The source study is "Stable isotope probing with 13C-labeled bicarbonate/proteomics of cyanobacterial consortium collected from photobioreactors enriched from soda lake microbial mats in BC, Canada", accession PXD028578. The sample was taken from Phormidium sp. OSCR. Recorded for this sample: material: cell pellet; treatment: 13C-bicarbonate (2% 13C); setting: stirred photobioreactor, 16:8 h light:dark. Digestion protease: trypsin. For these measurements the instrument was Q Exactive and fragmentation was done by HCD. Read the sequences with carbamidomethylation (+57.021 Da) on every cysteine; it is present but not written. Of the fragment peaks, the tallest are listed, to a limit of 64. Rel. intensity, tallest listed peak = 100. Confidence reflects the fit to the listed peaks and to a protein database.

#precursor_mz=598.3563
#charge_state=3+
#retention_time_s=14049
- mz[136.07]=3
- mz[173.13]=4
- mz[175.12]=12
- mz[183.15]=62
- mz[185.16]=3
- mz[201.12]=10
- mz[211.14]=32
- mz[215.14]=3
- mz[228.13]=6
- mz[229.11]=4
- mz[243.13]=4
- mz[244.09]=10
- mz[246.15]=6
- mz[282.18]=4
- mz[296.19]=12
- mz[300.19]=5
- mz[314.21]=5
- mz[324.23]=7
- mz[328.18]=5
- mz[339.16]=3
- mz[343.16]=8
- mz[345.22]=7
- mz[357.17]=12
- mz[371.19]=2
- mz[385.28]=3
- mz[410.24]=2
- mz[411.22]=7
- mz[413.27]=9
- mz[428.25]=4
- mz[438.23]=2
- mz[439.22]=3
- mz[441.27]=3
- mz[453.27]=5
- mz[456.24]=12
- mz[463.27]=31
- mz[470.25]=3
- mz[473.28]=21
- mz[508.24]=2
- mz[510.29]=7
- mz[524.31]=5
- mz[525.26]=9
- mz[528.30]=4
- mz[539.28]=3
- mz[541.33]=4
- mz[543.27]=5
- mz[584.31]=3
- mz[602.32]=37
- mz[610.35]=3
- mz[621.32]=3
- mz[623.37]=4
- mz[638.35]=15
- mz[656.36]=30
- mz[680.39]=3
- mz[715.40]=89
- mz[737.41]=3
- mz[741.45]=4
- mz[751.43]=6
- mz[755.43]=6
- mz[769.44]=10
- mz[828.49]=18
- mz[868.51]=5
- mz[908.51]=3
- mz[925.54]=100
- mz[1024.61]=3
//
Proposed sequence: ISLVQDLVPILEQVAR
P(correct): 99%
Could also be: none
Precursor error: +0.7 ppm | Backbone bonds with an ion: 14 of 15 | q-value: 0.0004 | Precursor neutral mass: 1792.047 Da
Labelled peaks:
925.54 y8
715.40 y6
183.15 int. PI-CO
602.32 y5
211.14 int. PI
463.27 y8++
656.36 b6
473.28 y4
828.49 y7
638.35 b6-H2O
357.17 int. QDL
296.19 b3-H2O
456.24 int. LVQD
175.12 y1
201.12 b2
769.44 b7
244.09 int. QD
413.27 b4
343.16 int. VQD
324.23 int. PIL
345.22 y3
246.15 y2
751.43 b7-H2O
228.13 int. VQ
868.51 b8
328.18 int. DLV
524.31 b5-NH3
300.19 int. SLV
314.21 b3
173.13 a2
741.45 a7
229.11 int. DL
541.33 b5
428.25 int. SLVQ
282.18 int. SLV-H2O
243.13 int. LE
385.28 a4
680.39 int. PILEQV
908.51 y8-NH3
215.14 int. LE-CO
1024.61 y9
584.31 y5-H2O
470.25 int. LEQV
371.19 int. LEQ